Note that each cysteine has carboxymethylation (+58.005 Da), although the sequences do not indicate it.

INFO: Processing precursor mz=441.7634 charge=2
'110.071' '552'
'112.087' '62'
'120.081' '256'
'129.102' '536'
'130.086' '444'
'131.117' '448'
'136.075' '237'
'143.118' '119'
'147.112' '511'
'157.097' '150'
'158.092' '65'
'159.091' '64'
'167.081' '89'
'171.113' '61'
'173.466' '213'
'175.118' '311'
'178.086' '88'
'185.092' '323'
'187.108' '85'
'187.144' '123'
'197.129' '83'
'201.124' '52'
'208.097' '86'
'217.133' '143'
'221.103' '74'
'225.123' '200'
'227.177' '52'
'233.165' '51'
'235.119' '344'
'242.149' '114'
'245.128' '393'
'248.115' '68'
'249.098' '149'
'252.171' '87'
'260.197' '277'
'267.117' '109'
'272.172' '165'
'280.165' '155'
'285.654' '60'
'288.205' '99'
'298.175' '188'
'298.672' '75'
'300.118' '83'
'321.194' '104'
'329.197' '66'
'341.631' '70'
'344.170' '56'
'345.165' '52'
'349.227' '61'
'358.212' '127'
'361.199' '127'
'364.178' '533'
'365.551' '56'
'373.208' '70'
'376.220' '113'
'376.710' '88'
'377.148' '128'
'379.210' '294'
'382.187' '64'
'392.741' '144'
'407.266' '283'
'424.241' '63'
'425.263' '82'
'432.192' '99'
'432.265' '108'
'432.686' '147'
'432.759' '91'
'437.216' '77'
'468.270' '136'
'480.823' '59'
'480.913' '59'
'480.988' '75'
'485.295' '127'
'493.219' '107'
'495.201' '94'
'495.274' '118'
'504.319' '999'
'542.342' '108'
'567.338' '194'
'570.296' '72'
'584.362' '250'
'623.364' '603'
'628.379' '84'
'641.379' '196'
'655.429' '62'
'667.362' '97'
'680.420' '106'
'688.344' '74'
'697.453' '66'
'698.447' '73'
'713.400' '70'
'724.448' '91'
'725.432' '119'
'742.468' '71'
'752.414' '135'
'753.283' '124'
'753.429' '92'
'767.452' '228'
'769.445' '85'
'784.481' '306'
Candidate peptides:
- LQHPFLK (prob. 98%)
Molecular formula: C43H67N11O9 | Calculated mass: 881.5123 Da | Share of listed intensity explained: 35% | Backbone bonds with an ion: 6 of 6 | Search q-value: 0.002 | Precursor neutral mass: 881.512 Da | Peptide ends: one end was not made by the enzyme | Order not shown by the fragments: none
Annotated peaks: imm. H (110.07); imm. F (120.08); y1-H2O (129.10); y1-NH3 (130.09); y1 (147.11); b2-NH3 (225.12); b2 (242.15); y2 (260.20); y5++ (321.19); internal PFL (358.21); b3-H2O (361.20); y6-NH3++ (376.71); b3 (379.21); internal HPF (382.19); y3 (407.27); parent-H2O++ (432.76); internal HPFL (495.27); y4 (504.32); y5 (641.38); y6-NH3 (752.41); y6 (769.45)

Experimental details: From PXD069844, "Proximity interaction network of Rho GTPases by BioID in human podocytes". Organism(s): Homo sapiens. Experimental condition: material: immortalized podocytes, streptavidin pulldown; treatment: BioID bait Cdc42; genotype: wild type. Enzyme: trypsin. Spectrometer: Orbitrap Fusion.